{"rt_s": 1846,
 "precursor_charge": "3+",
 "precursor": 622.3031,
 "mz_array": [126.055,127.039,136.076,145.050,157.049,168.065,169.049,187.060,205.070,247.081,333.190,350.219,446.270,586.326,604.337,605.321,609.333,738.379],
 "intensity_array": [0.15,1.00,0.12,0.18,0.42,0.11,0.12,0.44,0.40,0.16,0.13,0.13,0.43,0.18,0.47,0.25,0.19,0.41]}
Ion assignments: 333.190 y3+, 446.270 y4+, 609.333 y5+, 738.379 y6+, 350.219 b3+, 136.076 imm Y
Top hit: VLHPGDM[+15.9949]ITM[+15.9949]EYIASR
Chance of being right: 75%
Lower-ranked matches: VLHP[+15.9949]GDMITM[+15.9949]EYIASR [5%]; VLHP[+15.9949]GDM[+15.9949]ITMEYIASR [5%]
Measured neutral mass: 1863.887 Da

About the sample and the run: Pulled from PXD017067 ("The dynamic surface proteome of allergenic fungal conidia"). Conditions of this sample: material: resting conidia. The proteins were cleaved with trypsin. The data come from Q Exactive.